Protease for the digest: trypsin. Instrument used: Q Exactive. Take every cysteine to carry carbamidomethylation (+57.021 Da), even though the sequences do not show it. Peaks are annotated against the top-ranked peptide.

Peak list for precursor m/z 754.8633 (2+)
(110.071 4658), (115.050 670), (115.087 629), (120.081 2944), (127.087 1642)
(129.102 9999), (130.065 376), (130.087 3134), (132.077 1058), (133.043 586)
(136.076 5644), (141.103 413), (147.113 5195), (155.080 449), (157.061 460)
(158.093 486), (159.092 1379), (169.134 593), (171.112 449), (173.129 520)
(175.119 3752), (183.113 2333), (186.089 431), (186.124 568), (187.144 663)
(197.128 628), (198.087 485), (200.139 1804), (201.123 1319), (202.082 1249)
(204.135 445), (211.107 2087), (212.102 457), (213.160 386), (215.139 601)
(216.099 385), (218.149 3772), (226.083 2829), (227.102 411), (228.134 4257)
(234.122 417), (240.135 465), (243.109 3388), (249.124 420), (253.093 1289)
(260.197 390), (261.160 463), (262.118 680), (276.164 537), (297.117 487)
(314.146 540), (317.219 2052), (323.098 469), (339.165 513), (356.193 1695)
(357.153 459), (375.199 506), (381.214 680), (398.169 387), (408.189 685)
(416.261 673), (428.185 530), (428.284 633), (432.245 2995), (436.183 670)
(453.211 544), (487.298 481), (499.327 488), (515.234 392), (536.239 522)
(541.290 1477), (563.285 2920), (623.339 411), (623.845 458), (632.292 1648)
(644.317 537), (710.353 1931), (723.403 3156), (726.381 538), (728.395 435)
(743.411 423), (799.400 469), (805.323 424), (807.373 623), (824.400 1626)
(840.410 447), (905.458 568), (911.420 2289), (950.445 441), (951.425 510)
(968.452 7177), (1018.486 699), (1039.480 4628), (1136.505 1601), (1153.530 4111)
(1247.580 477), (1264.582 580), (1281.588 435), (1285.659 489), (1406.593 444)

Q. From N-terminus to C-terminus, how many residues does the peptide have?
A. It contains 14 residues.

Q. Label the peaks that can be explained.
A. 147.113 [y1]; 218.149 [y2]; 317.219 [y3]; 432.245 [y4]; 563.285 [y5]; 710.353 [y6]; 824.400 [y7]; 911.420 [y8]; 968.452 [y9]; 1039.480 [y10]; 1153.530 [y11]; 1281.588 [y12]; 228.134 [b2]; 356.193 [b3]; 129.102 [y1-H2O]; 130.087 [y1-NH3]; 201.123 [y2-NH3]; 807.373 [y7-NH3]; 950.445 [y9-H2O]; 951.425 [y9-NH3]; 1136.505 [y11-NH3]; 632.292 [y12-H2O^2]; 211.107 [b2-NH3]; 339.165 [b3-NH3]; 453.211 [b4-NH3]; 200.139 [a2]; 158.093 [int. NA-CO]; 171.112 [int. VA]; 186.089 [int. NA]; 198.087 [int. AGS-H2O]; 202.082 [int. SN]; 216.099 [int. AGS]; 234.122 [int. NF-CO]; 243.109 [int. NQ]; 262.118 [int. NF]; 314.146 [int. QNA]; 357.153 [int. NQN]; 428.185 [int. NQNA]; 120.081 [imm. F]

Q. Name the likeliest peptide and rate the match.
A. LNQNAGSNFMDVAK
Match confidence: 99%
Other candidates: nothing close

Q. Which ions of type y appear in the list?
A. y1, y2, y3, y4, y5, y6, y7, y8, y9, y10, y11 and y12.

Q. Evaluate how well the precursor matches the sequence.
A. Referenced to the computed m/z of 754.8617, the error is +2.1 ppm.

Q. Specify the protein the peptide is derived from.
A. Uncharacterized protein (DPMN_000469, A0A9D4MFE8), residues 267 to 280.